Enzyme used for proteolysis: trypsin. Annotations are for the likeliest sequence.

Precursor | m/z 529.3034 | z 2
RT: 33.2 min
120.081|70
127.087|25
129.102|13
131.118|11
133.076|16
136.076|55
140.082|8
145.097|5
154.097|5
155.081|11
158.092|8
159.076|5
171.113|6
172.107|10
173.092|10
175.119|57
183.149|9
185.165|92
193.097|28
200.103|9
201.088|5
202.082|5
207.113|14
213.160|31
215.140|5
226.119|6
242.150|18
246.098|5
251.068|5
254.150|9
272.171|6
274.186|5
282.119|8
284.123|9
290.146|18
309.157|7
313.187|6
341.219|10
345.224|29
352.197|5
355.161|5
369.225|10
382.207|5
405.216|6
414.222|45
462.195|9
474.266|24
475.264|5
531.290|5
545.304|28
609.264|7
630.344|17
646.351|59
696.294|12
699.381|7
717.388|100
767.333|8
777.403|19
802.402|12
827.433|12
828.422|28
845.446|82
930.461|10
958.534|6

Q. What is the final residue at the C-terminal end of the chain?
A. R = arginine.

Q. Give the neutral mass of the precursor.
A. Applying (m/z − 1.00728) × 2 yields 1056.592 Da.

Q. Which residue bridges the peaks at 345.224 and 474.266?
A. The gap amounts to 129.042; the matching residue is glutamate (E) at residue mass 129.043.

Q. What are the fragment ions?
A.
m/z 717.388: y_7
m/z 185.165: a_2
m/z 845.446: y_8
m/z 646.351: y_6
m/z 175.119: y_1
m/z 414.222: y_8-H2O(2+)
m/z 213.160: b_2
m/z 345.224: y_3
m/z 828.422: y_8-NH3
m/z 545.304: y_5
m/z 474.266: y_4
m/z 242.150: int(LQ)
m/z 827.433: y_8-H2O
m/z 155.081: int(AT-H2O)
m/z 341.219: b_3
m/z 173.092: int(AT)
m/z 172.107: int(QA-CO)
m/z 200.103: int(QA)
m/z 158.092: y_1-NH3
m/z 699.381: y_7-H2O
m/z 958.534: y_9
m/z 171.113: int(AV)
m/z 313.187: int(LQA)
m/z 274.186: y_2
m/z 201.088: int(AE)
m/z 145.097: int(AT-CO)

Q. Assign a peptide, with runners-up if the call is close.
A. VLQATAEAVR (secure)

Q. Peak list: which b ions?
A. b2 and b3.